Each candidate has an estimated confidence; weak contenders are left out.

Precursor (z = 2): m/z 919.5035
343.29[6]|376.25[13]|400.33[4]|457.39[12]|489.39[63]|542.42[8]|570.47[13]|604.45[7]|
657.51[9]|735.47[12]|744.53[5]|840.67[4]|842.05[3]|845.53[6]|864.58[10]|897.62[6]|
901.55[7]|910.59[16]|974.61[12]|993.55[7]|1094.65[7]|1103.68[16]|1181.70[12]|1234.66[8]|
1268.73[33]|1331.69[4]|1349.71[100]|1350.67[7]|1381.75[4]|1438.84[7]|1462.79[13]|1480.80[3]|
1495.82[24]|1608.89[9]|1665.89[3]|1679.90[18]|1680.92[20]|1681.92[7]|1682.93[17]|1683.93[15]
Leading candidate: (+229.16)-LGGISSTEEMDLK(+229.16), very high, 99%
Modifications: a TMT 6/10/11-plex tag on the N-terminus and a TMT 6/10/11-plex tag on K13 | Share of listed intensity explained: 80% | Bond coverage: 12 of 12 | Protein match: E3 ubiquitin-protein ligase BRE1B (RNF40, O75150) | Position in protein: 38-50
Annotation: {"343.29": "b1", "376.25": "y1", "400.33": "b2", "457.39": "b3", "489.39": "y2", "542.42": "a4", "570.47": "b4", "604.45": "y3", "657.51": "b5", "735.47": "y4", "744.53": "b6", "845.53": "b7", "864.58": "y5", "910.59": "prec-H2O^2", "974.61": "b8", "993.55": "y6", "1094.65": "y7", "1103.68": "b9", "1181.70": "y8", "1234.66": "b10", "1268.73": "y9", "1331.69": "b11-H2O", "1349.71": "b11", "1350.67": "b11 isotope", "1381.75": "y10", "1438.84": "y11", "1462.79": "b12", "1495.82": "y12"}

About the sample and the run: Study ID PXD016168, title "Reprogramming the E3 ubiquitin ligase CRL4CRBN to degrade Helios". Sample species: Homo sapiens. The sample: run type: fraction series; strain: Jurkat; material: cells; health: T-cell acute lymphoblastic leukemia cell line; time: 4 hours; tmt channels: vehicle (DMSO) x3, ALV1 1 µM, ALV2 1 µM; fraction: 14. Cleaved with trypsin. Peptides were fragmented with CID and the spectra were recorded on Orbitrap Fusion Lumos. Fragments were measured at unit resolution, so match them within 0.5 m/z.